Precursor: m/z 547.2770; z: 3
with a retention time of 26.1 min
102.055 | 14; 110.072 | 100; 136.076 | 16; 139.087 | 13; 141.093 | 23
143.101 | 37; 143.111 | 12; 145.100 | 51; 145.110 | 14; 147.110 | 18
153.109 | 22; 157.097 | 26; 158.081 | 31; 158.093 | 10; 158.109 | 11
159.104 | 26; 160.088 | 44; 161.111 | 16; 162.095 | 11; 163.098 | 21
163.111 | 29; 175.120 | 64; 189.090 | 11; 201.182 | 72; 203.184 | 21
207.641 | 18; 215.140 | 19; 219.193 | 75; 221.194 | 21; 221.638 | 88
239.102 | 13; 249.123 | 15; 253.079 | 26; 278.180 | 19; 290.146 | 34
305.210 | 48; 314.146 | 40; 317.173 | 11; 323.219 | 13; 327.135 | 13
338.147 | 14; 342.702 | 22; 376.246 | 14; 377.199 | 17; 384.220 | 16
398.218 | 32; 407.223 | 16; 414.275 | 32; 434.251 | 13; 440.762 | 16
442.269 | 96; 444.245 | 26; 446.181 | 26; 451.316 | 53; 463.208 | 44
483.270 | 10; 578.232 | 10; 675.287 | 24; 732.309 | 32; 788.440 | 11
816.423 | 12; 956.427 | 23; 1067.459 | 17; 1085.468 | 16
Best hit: [iTRAQ8plex]-HLEE[Dehydrated]LGPDQC[Carbamidomethyl]R
Reliability: high
Formula: C62[13C]7H110N21[15N]O22S; Calculated monoisotopic mass: 1638.8091 Da; Explained intensity: 42%; Bond coverage: 9 of 10; Taxon: Penaeus vannamei; Neutral mass: 1638.809 Da
Interpreted peaks:
ion	m/z
y1	175.120
y3	463.208
y4	578.232
y5	675.287
y5++	338.147
y6	732.309
y8	956.427
y9	1085.468
b1	442.269
b1++	221.638
b2++	278.180
b3++	342.702
b4++	398.218
b6++	483.270
y1-NH3	158.093
y3-NH3	446.181
y9-H2O	1067.459
a1	414.275
immonium E	102.055
immonium H	110.072
whole tag	305.210

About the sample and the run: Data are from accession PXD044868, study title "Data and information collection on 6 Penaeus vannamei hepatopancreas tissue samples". The sample originates from Penaeus vannamei. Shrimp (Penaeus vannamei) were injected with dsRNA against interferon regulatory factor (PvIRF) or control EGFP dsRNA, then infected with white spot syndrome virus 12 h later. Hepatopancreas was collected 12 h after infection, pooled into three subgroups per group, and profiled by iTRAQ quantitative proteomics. Recorded for this sample: material: hepatopancreas; treatment: white spot syndrome virus infection; time: 12 h post infection. The proteins had been digested by trypsin. Data acquired on Q Exactive HF.